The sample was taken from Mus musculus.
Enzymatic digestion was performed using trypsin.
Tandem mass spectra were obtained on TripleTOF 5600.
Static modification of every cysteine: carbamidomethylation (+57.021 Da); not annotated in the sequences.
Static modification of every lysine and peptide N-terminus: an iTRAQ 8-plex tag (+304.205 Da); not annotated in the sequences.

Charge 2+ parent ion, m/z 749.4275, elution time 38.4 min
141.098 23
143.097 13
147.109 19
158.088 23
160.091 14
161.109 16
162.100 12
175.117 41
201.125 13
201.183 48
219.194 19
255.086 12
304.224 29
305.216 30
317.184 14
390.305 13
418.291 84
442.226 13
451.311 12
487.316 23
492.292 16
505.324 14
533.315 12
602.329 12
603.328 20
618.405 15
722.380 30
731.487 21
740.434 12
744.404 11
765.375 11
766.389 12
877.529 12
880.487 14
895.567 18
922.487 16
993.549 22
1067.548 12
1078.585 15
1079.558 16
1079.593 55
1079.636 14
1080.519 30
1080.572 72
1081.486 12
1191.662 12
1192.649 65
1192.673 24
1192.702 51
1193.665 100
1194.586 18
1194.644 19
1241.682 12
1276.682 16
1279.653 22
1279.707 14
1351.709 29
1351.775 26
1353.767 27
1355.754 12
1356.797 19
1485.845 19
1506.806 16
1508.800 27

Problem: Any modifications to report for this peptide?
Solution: No, there is none to report.

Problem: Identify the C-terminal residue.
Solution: R = arginine.

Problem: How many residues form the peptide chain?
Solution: 11 residues in total.

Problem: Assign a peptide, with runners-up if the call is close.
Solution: LSATVTEAFVR
ID confidence: 0.99
Runners-up: n/a

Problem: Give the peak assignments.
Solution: 418.291 b1; 1080.572 y10; 175.117 y1; 722.380 y6; 487.316 b2-H2O; 993.549 y9; 603.328 y5-H2O; 922.487 y8; 492.292 y4; 505.324 b2; 390.305 a1; 740.434 precursor-H2O^2+; 877.529 b6

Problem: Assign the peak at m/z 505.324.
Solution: It is b2 at m/z 505.324: the first 2 residues (LS), charge 1+.

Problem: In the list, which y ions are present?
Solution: y1, y4, y6, y8, y9 and y10.

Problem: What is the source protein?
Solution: Valine--tRNA ligase (Vars1, Q9Z1Q9), residues 450 to 460.